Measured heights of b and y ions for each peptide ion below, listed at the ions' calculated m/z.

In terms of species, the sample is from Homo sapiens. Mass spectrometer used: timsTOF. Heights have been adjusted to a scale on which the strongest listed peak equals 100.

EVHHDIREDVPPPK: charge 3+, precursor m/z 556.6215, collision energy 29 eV
341.218	83	y3
438.271	100	y4
525.801	83	y9++
537.340	47	y5
566.263	76	b9++
615.797	75	b10++
618.263	19	b5

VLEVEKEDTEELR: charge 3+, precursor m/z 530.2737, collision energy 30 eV
288.203	14	y2
342.202	32	b3
510.254	100	y8++
546.288	71	y4
574.775	69	y9++
624.309	57	y10++
647.336	42	y5
688.831	35	y11++
745.373	61	y12++
762.363	32	y6
891.405	36	y7
1019.500	37	y8
1148.543	36	y9

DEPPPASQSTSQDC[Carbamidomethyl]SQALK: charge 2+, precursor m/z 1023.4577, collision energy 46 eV
439.182	72	b4
694.304	59	b7
821.382	84	y7
822.363	95	b8
909.395	100	b9